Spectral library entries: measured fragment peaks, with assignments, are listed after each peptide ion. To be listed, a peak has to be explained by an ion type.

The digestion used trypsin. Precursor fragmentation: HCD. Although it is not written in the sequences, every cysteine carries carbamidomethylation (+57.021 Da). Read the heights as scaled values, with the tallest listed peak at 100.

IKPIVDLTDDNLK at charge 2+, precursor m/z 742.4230
1242.656[100.0] y11;
1032.527[74.3] y9;
933.453[41.1] y8;
705.345[33.0] y6;
621.834[28.8] y11²⁺;
1145.607[23.1] y10;
242.186[13.1] b2;
685.880[11.0] y12²⁺;
818.430[10.0] y7;
147.112[8.8] y1;
489.271[6.9] y4;
916.426[6.6] y8-NH3;
310.212[5.8] int PIV
Est. probability: 98%

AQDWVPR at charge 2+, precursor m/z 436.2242
672.345[100.0] y5;
557.318[68.9] y4;
272.171[43.9] y2;
183.076[27.9] b2-NH3;
783.377[26.6] y6-NH3;
255.145[24.3] y2-NH3;
200.103[20.8] b2;
371.239[18.4] y3;
175.119[15.2] y1;
391.700[12.4] y6-H2O²⁺;
302.113[10.2] int DW;
315.129[9.3] b3;
159.091[5.7] imm(W);
298.103[4.8] b3-NH3;
274.118[4.8] int DW-CO;
244.092[4.7] int QD;
158.092[2.8] y1-NH3;
172.108[2.8] a2;
354.213[1.3] y3-NH3;
254.160[1.3] y2-H2O;
270.650[1.1] y4-NH3²⁺;
655.322[1.1] y5-NH3
Est. probability: 99%